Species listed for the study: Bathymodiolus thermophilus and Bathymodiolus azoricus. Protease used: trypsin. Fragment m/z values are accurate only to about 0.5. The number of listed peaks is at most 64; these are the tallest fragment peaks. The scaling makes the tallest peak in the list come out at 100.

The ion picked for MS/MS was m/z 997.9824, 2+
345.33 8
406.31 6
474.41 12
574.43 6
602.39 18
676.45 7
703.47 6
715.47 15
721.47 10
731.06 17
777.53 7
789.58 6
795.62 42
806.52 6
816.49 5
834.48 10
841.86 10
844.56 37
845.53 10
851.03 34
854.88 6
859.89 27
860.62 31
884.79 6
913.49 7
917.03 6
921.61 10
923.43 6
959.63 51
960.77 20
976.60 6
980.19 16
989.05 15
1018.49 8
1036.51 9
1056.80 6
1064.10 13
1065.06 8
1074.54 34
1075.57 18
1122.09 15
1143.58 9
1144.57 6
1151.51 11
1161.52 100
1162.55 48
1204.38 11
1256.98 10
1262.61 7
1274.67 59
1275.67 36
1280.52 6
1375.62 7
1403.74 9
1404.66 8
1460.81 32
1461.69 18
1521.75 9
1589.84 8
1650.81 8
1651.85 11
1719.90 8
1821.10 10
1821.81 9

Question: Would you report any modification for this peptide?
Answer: Negative.

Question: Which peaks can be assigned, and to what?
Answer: y10+ at 1161.52 | y11+ at 1274.67 | y8+ at 959.63 | y10+ iso1 at 1162.55 | y14++ at 795.62 | y7+ at 844.56 | y11+ iso1 at 1275.67 | y15-H2O++ at 851.03 | y9+ at 1074.54 | y13+ at 1460.81 | y15++ at 859.89 | y8+ iso1 at 960.77 | y9+ iso1 at 1075.57 | y13+ iso1 at 1461.69 | y5+ at 602.39 | y13++ at 731.06 | y6+ at 715.47 | parent-H2O++ at 989.05 | y4+ at 474.41 | b10+ at 1151.51 | b7+ at 834.48 | y7+ iso1 at 845.53 | b6+ at 721.47 | y10-H2O+ at 1143.58 | y12+ at 1403.74 | b9+ at 1036.51 | b13+ at 1521.75 | b9-H2O+ at 1018.49 | b14+ at 1650.81 | y3+ at 345.33 | y12+ iso1 at 1404.66 | y14+ at 1589.84 | b12-H2O+ at 1375.62 | b11-H2O+ at 1262.61 | b6-H2O+ at 703.47 | a7+ at 806.52 | b3+ at 406.31 | b5-H2O+ at 574.43 | b11+ at 1280.52 | b7-H2O+ at 816.49

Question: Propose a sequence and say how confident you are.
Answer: YLEEGELSDDEIKEGIR
How sure: 0.99
Not ruled out: none

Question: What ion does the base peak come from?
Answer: m/z 1161.52 represents y10+, namely the last 10 residues (SDDEIKEGIR), charge 1+.

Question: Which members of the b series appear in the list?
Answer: b3, b6, b7, b9, b10, b11, b13 and b14.

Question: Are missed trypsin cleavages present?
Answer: Total missed: 1 (after K13).

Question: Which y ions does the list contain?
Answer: y3, y4, y5, y6, y7, y8, y9, y10, y11, y12, y13, y14 and y15.